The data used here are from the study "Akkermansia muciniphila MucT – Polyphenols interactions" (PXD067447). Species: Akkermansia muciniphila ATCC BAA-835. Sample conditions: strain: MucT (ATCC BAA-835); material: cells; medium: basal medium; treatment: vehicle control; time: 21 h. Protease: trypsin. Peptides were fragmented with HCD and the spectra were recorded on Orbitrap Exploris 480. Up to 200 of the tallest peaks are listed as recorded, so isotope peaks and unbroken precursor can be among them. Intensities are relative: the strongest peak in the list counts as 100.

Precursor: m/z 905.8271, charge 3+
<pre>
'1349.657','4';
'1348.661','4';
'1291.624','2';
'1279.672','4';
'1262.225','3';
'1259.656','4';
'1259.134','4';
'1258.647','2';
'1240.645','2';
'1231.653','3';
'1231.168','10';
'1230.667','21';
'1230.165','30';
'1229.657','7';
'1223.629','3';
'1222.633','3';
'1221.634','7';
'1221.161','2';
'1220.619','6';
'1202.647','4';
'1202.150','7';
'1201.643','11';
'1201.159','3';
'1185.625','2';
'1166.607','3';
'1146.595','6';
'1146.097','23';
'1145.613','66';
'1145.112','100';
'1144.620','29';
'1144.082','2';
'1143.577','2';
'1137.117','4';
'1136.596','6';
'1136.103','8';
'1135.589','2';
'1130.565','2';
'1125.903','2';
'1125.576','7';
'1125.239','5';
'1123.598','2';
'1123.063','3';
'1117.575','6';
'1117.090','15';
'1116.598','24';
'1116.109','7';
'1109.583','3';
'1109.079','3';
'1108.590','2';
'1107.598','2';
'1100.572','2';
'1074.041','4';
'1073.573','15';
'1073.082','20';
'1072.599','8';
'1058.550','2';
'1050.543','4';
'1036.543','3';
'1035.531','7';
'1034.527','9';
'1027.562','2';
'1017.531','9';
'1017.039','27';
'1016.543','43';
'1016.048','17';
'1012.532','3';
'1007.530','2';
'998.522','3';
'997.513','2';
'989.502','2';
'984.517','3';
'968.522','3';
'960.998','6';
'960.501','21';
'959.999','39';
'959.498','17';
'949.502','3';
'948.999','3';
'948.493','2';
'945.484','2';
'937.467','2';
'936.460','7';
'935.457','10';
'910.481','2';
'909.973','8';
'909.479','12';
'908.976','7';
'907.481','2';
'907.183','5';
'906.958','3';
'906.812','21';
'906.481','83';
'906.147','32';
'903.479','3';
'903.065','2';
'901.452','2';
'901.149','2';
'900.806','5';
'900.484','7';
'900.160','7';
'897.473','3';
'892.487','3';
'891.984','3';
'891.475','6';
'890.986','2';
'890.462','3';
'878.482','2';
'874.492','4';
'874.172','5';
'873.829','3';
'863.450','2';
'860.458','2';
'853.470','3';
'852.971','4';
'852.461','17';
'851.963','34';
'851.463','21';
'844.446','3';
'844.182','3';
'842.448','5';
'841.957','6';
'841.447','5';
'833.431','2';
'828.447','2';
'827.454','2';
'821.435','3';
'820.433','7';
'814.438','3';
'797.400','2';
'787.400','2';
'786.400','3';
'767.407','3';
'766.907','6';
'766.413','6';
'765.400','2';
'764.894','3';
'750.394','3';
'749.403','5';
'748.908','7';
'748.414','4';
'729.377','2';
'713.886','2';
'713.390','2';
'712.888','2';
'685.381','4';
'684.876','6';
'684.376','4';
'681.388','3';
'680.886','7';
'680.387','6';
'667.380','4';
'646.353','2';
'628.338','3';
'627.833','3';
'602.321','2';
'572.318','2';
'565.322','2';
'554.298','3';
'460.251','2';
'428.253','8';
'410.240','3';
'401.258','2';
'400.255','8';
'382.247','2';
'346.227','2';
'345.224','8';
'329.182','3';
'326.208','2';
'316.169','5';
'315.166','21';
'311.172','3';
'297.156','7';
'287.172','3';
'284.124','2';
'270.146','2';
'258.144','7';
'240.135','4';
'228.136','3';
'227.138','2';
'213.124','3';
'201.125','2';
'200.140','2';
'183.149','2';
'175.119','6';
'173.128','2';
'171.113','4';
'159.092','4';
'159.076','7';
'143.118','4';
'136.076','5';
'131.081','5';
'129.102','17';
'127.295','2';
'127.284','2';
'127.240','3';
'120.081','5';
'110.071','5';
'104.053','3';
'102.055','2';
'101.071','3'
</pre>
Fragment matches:
- y1 +R, 175.119
- y3 +AV, 345.224
- y4 +D, 460.251
- y8, 890.462
- y12++, 680.387
- y14++ +GD, 766.413
- y16++ +GI, 851.463
- y17++ +D, 908.976
- y18++ +T, 959.498
- y19++ +L, 1016.048
- y20++ +L, 1072.599
- y21++ +S, 1116.109
- y22++ +G, 1144.620
- y23++ +I, 1201.159
- y24++ +G, 1229.657
- b2 +SA, 159.076
- b3 +V, 258.144
- b4 +G, 315.166
- b5 +I, 428.253
- b25++, 1221.634
- y7-NH3, 786.400
- y13-NH3++, 729.377
- y15-NH3++, 814.438
- y19-NH3++, 1007.530
- y21-NH3++, 1107.598
- y22-H2O++, 1135.589
- y22-NH3++, 1136.103
- y24-NH3++, 1221.161
- b3-H2O, 240.135
- b4-H2O, 297.156
- b5-H2O, 410.240
- b7-H2O, 554.298
- b8-H2O, 667.380
- b20-NH3++, 948.493
- a2, 131.081
- a4, 287.172
- a5, 400.255
- prec-NH3+++, 900.160
- AVG internal, 228.136
- immonium E, 102.055
- b4 isotope, 316.169
- y3 isotope, 346.227
- a5 isotope, 401.258
- y12++ isotope, 680.886
- y12++ 2nd isotope, 681.388
- y14++ isotope, 766.907
- y14++ 2nd isotope, 767.407
- y7-NH3 isotope, 787.400
- y16++ isotope, 851.963
- y16++ 2nd isotope, 852.461
- y17++ isotope, 909.479
- y17++ 2nd isotope, 909.973
- y17++ 3rd isotope, 910.481
- b20-NH3++ isotope, 948.999
- b20-NH3++ 2nd isotope, 949.502
- y22-NH3++ isotope, 1136.596
Peptide call: SAVGIGSLLTDGIGDTLRVSLTEDAVR (prob. 99%)
Monoisotopic mass: 2714.4450 Da
Mass error: +5.3 ppm
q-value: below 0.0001
Source protein: 4-hydroxy-3-methylbut-2-en-1-yl diphosphate synthase (flavodoxin) (ispG, B2UKT9)
Location: 256-282
Organism: Akkermansia muciniphila
Precursor neutral mass: 2714.459 Da
Order not shown by the fragments: S1-A2, G12-I13, G14-D15, T16-V19, S20-E23